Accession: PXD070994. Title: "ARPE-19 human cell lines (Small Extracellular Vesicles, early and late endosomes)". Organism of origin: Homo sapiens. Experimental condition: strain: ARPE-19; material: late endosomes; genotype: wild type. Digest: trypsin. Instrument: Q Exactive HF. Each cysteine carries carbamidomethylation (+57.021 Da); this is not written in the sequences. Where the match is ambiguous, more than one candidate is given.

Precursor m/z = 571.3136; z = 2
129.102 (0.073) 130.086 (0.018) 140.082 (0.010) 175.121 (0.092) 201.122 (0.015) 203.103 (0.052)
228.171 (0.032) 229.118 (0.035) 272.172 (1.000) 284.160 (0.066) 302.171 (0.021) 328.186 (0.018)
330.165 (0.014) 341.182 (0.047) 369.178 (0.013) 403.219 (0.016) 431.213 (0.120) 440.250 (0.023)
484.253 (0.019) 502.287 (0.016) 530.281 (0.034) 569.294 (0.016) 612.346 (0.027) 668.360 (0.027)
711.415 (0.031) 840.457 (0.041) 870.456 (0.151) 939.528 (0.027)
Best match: TTVEVKPDPR
Confidence: very high
Formula: C49H84N14O17; Cleavages seen: 7 of 9; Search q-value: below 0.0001; Organism: Homo sapiens; Measured neutral mass: 1140.613 Da; Residues whose order the peaks leave open: P7-D8
Matched peaks: y1 (175.12) | internal-TV (201.12) | b2 (203.10) | internal-VK (228.17) | internal-VE (229.12) | y2 (272.17) | b3-H2O (284.16) | b3 (302.17) | internal-VEV (328.19) | internal-TVE (330.17) | internal-KPD (341.18) | a4 (403.22) | b4 (431.21) | internal-VKPD (440.25) | y4 (484.25) | a5 (502.29) | b5 (530.28) | y5 (612.35) | y6 (711.42) | y7 (840.46) | b8 (870.46) | y8 (939.53)